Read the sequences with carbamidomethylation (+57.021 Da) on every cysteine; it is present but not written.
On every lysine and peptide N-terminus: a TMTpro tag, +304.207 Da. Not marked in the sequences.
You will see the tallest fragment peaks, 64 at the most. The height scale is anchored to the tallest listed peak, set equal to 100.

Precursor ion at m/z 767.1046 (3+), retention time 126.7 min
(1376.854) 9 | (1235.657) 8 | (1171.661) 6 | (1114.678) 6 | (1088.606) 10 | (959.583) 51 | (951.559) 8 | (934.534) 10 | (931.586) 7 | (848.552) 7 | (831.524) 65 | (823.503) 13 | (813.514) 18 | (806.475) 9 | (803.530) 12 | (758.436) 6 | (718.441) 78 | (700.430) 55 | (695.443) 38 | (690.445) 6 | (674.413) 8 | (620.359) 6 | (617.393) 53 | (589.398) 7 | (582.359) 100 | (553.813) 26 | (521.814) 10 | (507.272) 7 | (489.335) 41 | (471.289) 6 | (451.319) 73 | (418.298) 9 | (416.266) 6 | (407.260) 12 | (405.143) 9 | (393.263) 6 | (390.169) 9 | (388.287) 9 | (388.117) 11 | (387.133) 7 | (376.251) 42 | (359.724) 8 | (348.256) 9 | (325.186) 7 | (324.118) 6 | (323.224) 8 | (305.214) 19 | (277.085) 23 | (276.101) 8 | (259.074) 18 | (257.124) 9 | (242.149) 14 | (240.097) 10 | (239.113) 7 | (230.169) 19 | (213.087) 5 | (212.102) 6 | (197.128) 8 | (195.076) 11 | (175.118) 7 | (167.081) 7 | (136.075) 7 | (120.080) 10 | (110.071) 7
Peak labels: 451.32 [y1 +K] | 582.36 [y2 +M] | 695.44 [y3 +I] | 823.50 [y4 +Q] | 951.56 [y5 +Q] | 376.25 [b1 +A] | 489.34 [b2 +I] | 617.39 [b3 +Q] | 718.44 [b4 +T] | 831.52 [b5 +L] | 959.58 [b6 +Q] | 1235.66 [b8 +M(+15.99)E] | 806.48 [y4-NH3] | 934.53 [y5-NH3] | 700.43 [b4-H2O] | 813.51 [b5-H2O] | 1088.61 [b7-H2O] | 1171.66 [b8-CH4SO] | 348.26 [a1] | 589.40 [a3] | 690.45 [a4] | 803.53 [a5] | 931.59 [a6] | 242.15 [int(IQ)] | 257.12 [int(QQ)] | 259.07 [int(M(+15.99)E-H2O)] | 276.10 [int(QM(+15.99))] | 277.09 [int(M(+15.99)E)] | 387.13 [int(QM(+15.99)E-H2O)] | 390.17 [int(M(+15.99)EL)] | 405.14 [int(QM(+15.99)E)] | 305.21 [intact tag]
Matches:
1. AIQTLQM(+15.99)ELQQIMK - 0.99
Modified residues: oxidation on M7 | Molecular formula: C88[13C]14H177N21[15N]4O29S2 | Calculated mass: 2298.2937 Da | Error: -0.7 ppm | Intensity explained: 75% | Source protein: Glutamine--fructose-6-phosphate aminotransferase [isomerizing] 2 (Gfpt2, Q9Z2Z9) | Residues: 306-319 | Taxon: Mus musculus | Observed mass: 2298.292 Da | Residues the ladder does not order: M7-E8

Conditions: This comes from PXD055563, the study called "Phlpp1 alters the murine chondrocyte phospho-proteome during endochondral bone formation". Origin (species): Mus musculus. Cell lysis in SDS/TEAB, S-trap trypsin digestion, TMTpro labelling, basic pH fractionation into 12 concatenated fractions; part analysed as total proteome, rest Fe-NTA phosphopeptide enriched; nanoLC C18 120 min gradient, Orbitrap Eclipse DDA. The sample: material: chondrocytes; extract: total protein (unenriched); fraction: 03. The proteins had been digested by trypsin.